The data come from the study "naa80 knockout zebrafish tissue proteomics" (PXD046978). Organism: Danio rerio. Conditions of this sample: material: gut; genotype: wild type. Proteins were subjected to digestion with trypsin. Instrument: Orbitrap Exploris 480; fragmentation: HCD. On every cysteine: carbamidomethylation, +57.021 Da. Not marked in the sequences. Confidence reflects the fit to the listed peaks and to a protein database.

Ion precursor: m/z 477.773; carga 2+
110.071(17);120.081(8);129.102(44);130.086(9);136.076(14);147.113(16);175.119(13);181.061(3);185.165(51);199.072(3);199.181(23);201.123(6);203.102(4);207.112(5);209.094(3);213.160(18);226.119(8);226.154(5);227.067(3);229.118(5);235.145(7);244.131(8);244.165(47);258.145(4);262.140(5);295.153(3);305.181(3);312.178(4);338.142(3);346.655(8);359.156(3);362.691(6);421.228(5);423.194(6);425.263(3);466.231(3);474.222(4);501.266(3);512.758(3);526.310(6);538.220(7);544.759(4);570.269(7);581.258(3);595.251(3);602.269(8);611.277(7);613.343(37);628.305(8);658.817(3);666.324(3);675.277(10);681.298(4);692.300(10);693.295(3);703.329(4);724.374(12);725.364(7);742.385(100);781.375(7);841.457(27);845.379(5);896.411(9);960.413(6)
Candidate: IVESTLHR (0.99)
Theoretical neutral mass: 953.5294 Da; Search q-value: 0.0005; Protein match: Dehydrogenase/reductase SDR family member 9 (dhrs9, Q6PBR3); Organism: Danio rerio; Specificity: one end was not made by the enzyme
Ions assigned: y6 = 742.385, a2 = 185.165, y5 = 613.343, y7 = 841.457, b2 = 213.160, imm(H) = 110.071, y1 = 175.119, y6-H2O = 724.374, y6-NH3 = 725.364, y4 = 526.310, int(VE-CO) = 201.123, y6-H2O 2+ = 362.691, y7 2+ = 421.228, int(VE) = 229.118, y2 = 312.178, y3 = 425.263, y2-NH3 = 295.153